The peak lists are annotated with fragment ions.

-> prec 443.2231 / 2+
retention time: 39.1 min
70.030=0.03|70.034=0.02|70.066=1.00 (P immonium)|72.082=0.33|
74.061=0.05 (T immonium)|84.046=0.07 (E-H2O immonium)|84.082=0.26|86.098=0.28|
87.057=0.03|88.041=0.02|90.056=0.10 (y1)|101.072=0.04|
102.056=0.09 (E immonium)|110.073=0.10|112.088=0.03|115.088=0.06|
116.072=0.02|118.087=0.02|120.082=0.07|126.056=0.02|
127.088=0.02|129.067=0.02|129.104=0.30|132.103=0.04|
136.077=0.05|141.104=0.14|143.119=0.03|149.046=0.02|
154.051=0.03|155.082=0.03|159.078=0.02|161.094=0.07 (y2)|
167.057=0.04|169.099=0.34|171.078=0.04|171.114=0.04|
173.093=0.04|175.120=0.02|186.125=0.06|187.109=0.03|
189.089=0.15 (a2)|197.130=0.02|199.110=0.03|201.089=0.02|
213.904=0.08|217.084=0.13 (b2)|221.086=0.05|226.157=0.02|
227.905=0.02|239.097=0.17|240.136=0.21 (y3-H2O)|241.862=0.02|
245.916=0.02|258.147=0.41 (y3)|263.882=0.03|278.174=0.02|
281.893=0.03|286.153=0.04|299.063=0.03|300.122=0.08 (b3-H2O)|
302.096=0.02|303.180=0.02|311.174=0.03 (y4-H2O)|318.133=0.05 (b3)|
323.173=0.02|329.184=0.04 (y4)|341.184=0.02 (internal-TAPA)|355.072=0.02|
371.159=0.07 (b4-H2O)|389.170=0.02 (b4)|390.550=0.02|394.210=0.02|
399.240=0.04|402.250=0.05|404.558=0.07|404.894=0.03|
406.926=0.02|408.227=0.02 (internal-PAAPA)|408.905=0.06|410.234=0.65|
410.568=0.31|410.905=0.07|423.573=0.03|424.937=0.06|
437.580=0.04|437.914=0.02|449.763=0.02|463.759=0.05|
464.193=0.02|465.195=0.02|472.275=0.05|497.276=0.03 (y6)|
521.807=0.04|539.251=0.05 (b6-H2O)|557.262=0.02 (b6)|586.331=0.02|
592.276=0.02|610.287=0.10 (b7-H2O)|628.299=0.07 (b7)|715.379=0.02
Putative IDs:
1. SETAPAAPAA - secure
Molecular formula: C37H60N10O15; Theoretical neutral mass: 884.4240 Da; Error: +8.7 ppm; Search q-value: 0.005; Stretches of unproven order: S1-E2, P5-A6

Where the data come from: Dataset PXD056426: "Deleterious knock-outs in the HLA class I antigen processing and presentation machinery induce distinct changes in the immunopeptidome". The sample comes from Homo sapiens. Experimental condition: strain: HAP1; material: cultured cells; extract: HLA class I immunopeptides (W6/32 immunoprecipitation). Sample preparation did not include digestion with a protease. Measured on Q Exactive HF (HCD).